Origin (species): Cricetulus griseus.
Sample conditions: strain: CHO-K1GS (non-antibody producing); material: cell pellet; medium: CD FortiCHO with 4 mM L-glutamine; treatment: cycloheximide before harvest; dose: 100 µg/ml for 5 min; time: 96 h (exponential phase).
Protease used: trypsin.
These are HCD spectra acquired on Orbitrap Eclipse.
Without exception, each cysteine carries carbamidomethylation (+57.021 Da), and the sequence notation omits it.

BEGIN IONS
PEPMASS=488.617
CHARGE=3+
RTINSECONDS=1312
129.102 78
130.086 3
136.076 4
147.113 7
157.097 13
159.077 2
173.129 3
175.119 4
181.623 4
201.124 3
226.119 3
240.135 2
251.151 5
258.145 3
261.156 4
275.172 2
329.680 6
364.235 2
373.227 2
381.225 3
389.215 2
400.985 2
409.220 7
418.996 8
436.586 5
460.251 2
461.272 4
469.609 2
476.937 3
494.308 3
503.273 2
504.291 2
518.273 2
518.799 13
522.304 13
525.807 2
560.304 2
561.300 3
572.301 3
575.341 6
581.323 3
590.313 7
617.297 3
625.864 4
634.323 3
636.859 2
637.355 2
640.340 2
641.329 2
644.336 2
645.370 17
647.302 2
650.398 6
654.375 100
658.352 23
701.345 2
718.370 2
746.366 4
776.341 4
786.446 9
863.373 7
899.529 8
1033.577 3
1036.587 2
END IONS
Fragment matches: 129.10: a2, 130.09: y1-17, 147.11: y1, 157.10: b2, 159.08: int GT, 251.15: int LH, 258.15: y2-17, 275.17: y2, 329.68: y6^2+, 364.24: int LHL, 389.22: y3, 409.22: int GTLH, 436.59: y12^3+, 460.25: y4, 469.61: y13^3+, 518.80: y9^2+, 561.30: y5, 575.34: y10^2+, 625.86: y11^2+, 640.34: y6-18, 641.33: y6-17, 645.37: y12-18^2+, 654.38: y12^2+, 658.35: y6, 786.45: y7, 899.53: y8, 1036.59: y9
Ranked matches: {"GVGTLHLKPTANQK": "99%"}
Modifications: none
Theoretical neutral mass: 1462.8256 Da
Matched intensity: 72%
Bonds covered: 13 of 13
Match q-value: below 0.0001
Residues the ladder does not order: none
Another precursor seems to contribute: KIMEDQQESLNK/3 at m/z 488.25, with 261.16: y2, 373.23: b3, 461.27: y4, 590.31: y5, 617.30: b5, 718.37: y6